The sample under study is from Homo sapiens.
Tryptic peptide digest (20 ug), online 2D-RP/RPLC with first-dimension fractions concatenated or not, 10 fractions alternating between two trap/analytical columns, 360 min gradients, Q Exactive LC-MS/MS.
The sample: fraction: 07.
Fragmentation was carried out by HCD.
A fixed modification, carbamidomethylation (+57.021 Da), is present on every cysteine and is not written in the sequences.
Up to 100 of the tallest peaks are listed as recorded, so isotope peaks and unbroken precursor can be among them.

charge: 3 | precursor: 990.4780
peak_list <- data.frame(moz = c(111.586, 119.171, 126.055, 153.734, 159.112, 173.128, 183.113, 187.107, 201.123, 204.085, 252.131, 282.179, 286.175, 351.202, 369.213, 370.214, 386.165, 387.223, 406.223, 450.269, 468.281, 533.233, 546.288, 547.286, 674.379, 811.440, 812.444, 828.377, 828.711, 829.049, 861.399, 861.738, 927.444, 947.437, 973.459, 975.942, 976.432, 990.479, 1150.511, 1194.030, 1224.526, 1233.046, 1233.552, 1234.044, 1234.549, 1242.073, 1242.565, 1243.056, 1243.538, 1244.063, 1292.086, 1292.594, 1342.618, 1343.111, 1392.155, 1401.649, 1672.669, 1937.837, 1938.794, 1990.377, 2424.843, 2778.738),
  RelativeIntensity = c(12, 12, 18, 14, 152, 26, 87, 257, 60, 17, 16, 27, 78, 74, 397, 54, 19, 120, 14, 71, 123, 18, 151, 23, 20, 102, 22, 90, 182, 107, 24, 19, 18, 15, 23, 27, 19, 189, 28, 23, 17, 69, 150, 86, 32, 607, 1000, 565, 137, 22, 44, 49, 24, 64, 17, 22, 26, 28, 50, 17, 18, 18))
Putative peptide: SVVTVPSSN[+0.9840]FGTQTYTCNVDHKPSNTK
Conf.: low
Also possible: SVVTVPSSNFGTQTYTCNVDHKPSNTK via the M+1 peak [very low]
Source protein: Immunoglobulin heavy constant gamma 2 (IGHG2, P01859) | Location: 67-93 | Protein's organism: Homo sapiens | Precursor neutral mass: 2968.412 Da
Identified fragments, taking the likeliest candidate: b4-18 (369.213), b2 (187.107), a2 (159.112), y5 (546.288), y22-18^2 (1233.552), b5-18 (468.281), b4 (387.223), y7 (811.440), VT-18 internal (183.113), y22-18^2 M+1 (1234.044), b3 (286.175), y24^2 M+1 (1343.111), VT internal (201.123), b4-18 M+1 (370.214), y23^2 M+1 (1292.594), y23^2 (1292.086), y22-18^2 M+2 (1234.549), y20^2 (1150.511), y17^2 (975.942), VT-28 internal (173.128), y24^2 (1342.618), y21^2 (1194.030), y7 M+1 (812.444), y6 (674.379), y25^2 (1392.155), y16^2 (947.437), y7^2 (406.223)